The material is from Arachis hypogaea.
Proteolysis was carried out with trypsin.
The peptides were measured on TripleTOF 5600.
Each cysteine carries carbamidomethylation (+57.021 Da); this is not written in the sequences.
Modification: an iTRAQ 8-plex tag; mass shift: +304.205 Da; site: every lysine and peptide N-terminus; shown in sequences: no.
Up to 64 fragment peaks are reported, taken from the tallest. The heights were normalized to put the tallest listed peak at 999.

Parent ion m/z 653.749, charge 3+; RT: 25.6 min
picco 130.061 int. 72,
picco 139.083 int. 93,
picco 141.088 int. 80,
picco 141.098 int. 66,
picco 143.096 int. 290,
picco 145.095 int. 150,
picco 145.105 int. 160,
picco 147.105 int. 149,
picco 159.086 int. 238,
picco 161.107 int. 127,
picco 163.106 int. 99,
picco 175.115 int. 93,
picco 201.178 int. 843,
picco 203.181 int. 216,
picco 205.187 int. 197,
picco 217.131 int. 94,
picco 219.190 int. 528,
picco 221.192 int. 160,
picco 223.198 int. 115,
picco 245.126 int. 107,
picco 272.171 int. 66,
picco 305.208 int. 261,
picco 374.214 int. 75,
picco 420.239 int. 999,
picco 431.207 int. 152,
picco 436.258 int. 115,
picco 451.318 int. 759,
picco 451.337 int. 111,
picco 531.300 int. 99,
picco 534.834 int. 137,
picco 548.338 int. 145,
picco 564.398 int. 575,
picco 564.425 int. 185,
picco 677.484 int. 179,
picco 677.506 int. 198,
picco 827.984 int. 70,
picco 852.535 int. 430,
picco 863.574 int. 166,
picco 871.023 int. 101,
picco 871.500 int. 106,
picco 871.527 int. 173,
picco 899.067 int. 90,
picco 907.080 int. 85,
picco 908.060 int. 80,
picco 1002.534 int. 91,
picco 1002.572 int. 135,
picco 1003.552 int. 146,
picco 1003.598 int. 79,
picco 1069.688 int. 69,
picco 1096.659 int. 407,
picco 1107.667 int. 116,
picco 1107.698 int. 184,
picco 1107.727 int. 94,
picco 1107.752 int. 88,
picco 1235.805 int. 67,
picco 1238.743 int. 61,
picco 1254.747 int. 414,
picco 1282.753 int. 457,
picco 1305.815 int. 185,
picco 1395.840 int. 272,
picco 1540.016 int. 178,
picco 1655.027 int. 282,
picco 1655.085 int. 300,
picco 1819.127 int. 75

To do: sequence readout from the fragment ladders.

Taking the precursor at m/z 653.749 with its charge of 3+, we get a neutral mass of 1958.225 Da.

y fragments, read from the C-terminus, starting with one water and one proton (19.018):
y1 451.318: +432.300 = K(+304.21)
y2 564.398: +113.080 = L/I
y3 677.484: +113.086 = L/I
y4 863.574: +186.090 = W
y6 1107.698: +244.124 = possibly F + P, or L/I + M
y7 1540.016: +432.318 = K(+304.21)
From the final y ion to the whole peptide (MH+): 419.22 = D with the terminal +304.21

b ladder from the N-terminus, baseline proton = 1.007:
b1 420.239: +419.232 = D with the terminal +304.21
b2 852.535: +432.296 = K(+304.21)
b4 1096.659: +244.124 = possibly F + P, or L/I + M
b5 1282.753: +186.094 = W
b6 1395.840: +113.087 = L/I
Beyond the last b ion, up to the whole peptide (MH+, less water): 545.38 = possibly K(+304.21) + L/I

These steps get as far as DK[gap 244.124]WLLK, leaving the gaps open. I and L are not distinguished.

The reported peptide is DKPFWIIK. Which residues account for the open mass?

The gap of 244.124 is PF, calculated 244.121.
Its calculated mass is 1958.212 Da, and the precursor gives 1958.225.

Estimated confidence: near certain
Ion assignments: b(1) at 420.239, int. PFW at 431.207, y(1) at 451.318, y(2) at 564.398, y(3) at 677.484, b(2) at 852.535, y(4) at 863.574, b(4) at 1096.659, y(6) at 1107.698, a(5) at 1254.747, b(5) at 1282.753, b(6) at 1395.840, y(7) at 1540.016